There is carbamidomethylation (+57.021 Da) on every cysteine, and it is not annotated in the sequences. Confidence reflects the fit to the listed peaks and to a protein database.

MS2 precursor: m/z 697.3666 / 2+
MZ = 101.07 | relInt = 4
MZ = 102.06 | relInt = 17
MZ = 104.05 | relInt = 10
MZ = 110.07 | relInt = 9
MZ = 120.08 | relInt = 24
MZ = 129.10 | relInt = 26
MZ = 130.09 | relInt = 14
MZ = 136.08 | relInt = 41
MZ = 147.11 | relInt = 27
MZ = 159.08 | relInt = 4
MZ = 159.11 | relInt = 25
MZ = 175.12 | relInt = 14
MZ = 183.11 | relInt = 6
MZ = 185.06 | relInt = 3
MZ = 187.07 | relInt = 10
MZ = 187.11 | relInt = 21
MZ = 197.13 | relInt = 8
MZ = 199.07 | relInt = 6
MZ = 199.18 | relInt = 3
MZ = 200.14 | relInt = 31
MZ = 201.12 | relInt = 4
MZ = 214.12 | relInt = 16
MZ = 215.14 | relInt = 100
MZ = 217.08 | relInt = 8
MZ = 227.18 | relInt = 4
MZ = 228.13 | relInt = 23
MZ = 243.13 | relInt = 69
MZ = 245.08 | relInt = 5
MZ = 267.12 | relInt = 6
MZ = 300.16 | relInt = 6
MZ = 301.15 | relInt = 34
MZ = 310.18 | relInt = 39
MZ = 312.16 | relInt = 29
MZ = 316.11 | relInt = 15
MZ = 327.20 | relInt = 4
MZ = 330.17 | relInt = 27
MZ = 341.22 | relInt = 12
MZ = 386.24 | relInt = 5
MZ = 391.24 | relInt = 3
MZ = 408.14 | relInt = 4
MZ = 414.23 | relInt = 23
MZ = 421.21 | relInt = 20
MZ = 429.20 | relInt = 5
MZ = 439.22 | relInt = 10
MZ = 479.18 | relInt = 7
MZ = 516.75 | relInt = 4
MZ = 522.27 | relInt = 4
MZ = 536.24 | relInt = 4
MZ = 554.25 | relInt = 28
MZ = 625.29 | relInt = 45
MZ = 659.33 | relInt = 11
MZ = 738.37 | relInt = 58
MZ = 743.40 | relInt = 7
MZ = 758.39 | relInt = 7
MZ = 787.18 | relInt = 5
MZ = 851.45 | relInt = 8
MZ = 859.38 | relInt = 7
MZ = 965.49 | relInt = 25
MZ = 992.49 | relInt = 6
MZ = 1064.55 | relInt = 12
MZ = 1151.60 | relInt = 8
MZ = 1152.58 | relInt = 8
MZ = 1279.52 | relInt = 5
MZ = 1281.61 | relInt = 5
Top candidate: IESVNIIADEYK 99%
Formula: C62H100N14O22; Monoisotopic mass: 1392.7137 Da; Error: +3.6 ppm; Backbone bonds with an ion: 10 of 11; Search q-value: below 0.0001; Neutral mass: 1392.719 Da; Order not shown by the fragments: I1-E2
Assignments: 102.06 (imm E), 129.10 (y1-H2O), 130.09 (y1-NH3), 136.08 (imm Y), 147.11 (y1), 159.08 (int AD-CO), 159.11 (int SV-CO), 187.07 (int AD), 187.11 (int SV), 199.07 (int ES-H2O), 199.18 (int II-CO), 200.14 (int NI-CO), 214.12 (int VN), 215.14 (a2), 217.08 (int ES), 227.18 (int II), 228.13 (int NI), 243.13 (b2), 245.08 (int DE), 300.16 (int IAD), 301.15 (int SVN), 310.18 (y2), 312.16 (b3-H2O), 316.11 (int ADE), 327.20 (int VNI), 330.17 (b3), 341.22 (int NII), 408.14 (int DEY), 414.23 (int SVNI), 421.21 (y3-H2O), 429.20 (int IADE), 439.22 (y3), 479.18 (int ADEY), 536.24 (y4-H2O), 554.25 (y4), 625.29 (y5), 738.37 (y6), 851.45 (y7), 965.49 (y8), 1151.60 (y10)

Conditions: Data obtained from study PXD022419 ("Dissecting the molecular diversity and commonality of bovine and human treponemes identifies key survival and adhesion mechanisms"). Sample details: material: cell pellet. For digestion, trypsin was used. The peptides were measured on Q Exactive.